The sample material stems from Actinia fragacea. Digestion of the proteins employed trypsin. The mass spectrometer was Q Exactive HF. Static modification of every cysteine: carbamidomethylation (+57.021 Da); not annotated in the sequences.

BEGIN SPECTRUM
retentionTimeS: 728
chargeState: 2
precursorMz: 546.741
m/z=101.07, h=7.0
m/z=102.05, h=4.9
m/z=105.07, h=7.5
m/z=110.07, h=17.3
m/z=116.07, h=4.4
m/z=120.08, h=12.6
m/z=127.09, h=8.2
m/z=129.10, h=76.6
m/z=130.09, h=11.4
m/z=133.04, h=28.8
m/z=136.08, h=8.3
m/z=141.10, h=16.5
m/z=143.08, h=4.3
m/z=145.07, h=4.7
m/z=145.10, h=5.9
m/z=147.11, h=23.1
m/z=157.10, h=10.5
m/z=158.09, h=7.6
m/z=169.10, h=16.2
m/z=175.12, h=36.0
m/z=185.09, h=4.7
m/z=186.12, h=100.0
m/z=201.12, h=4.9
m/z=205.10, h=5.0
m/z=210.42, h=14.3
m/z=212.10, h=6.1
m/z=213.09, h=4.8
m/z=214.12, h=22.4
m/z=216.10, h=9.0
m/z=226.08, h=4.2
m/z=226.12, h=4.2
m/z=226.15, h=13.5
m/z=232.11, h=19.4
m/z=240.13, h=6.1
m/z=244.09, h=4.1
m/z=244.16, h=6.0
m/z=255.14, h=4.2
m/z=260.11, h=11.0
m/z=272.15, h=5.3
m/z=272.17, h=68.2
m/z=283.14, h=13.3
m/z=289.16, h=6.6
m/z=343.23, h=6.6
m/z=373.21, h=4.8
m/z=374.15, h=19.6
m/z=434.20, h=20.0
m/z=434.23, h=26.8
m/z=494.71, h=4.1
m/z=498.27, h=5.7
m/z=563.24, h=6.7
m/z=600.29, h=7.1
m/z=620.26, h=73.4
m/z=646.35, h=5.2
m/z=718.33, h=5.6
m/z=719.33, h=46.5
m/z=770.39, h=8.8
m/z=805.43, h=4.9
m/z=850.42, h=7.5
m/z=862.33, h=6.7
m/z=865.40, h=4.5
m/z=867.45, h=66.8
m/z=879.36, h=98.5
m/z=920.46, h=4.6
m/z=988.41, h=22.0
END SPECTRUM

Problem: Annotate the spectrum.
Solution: 175.12 y1, 434.20 y4, 563.24 y5, 620.26 y6, 719.33 y7, 879.36 y8, 214.12 b2, 374.15 b3, 158.09 y1-NH3, 862.33 y8-NH3, 186.12 a2, 102.05 Imm-E, 133.04 Imm-C(cam)

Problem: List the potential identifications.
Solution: NVCVGESGDR
Match probability: 0.99

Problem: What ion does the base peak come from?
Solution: m/z 186.12 is identified as a2, representing the first 2 residues (NV), charge 1+, minus CO.

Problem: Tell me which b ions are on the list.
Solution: b2 and b3.